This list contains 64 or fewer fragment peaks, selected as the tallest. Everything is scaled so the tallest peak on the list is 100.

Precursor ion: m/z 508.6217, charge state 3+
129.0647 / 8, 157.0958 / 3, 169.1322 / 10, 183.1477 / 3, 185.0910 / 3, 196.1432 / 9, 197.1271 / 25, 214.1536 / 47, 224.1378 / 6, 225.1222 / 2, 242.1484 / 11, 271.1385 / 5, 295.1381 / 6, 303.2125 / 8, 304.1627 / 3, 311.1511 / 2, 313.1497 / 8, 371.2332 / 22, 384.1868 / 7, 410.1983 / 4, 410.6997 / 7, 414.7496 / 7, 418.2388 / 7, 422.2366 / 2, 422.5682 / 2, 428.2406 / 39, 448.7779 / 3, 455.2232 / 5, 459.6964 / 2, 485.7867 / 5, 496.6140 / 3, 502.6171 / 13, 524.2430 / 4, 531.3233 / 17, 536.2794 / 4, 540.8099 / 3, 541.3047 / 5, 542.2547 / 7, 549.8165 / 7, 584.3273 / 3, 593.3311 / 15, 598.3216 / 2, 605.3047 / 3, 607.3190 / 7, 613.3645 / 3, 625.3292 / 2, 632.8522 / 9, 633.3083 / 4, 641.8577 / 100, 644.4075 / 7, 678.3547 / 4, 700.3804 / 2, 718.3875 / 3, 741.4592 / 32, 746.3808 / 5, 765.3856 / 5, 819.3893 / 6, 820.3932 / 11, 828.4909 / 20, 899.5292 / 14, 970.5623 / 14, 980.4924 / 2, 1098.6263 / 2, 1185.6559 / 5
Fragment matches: {"157.0958": "int(PS-CO)", "185.0910": "int(PS)", "214.1536": "a2", "224.1378": "b2-H2O", "225.1222": "b2-NH3", "242.1484": "b2", "271.1385": "int(QAA)", "295.1381": "int(PSQ-H2O)", "303.2125": "y2", "313.1497": "int(PSQ)", "371.2332": "y6^2", "384.1868": "int(PSQA)", "414.7496": "y7^2", "418.2388": "y3", "428.2406": "y12^3", "455.2232": "int(PSQAA)", "485.7867": "y9^2", "502.6171": "precursor-H2O^3", "531.3233": "y4", "536.2794": "b5-H2O", "540.8099": "y10-H2O^2", "541.3047": "y10-NH3^2", "542.2547": "int(PSQAAS)", "549.8165": "y10^2", "584.3273": "y11-H2O^2", "593.3311": "y11^2", "607.3190": "b6-H2O", "625.3292": "b6", "632.8522": "y12-H2O^2", "641.8577": "y12^2", "644.4075": "y5", "678.3547": "b7-H2O", "741.4592": "y6", "765.3856": "b8-H2O", "828.4909": "y7", "899.5292": "y8", "970.5623": "y9", "1098.6263": "y10", "1185.6559": "y11"}
Peptide call: QIPSQAASPILDRK [secure, 99%]
Mods: none; Formula: C66H114N20O21; Calculated monoisotopic mass: 1522.8467 Da; Precursor mass error: -2.3 ppm; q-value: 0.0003; Protein: t-SNARE affecting a late Golgi compartment protein 1 (FGENESH: predicted gene_18.23, A0A0K3CVZ9); Protein positions: 110-123; Protein's organism: Rhodotorula toruloides; Measured neutral mass: 1522.843 Da; Order not fixed by the main ion series: Q1-I2, R13-K14

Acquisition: Species in the dataset: Yarrowia lipolytica and Rhodotorula toruloides. The sample: strain: IFO0880; material: cells; method: label-free data-dependent acquisition, Orbitrap Fusion Lumos. The proteins had been digested by trypsin. Fragmentation method: HCD.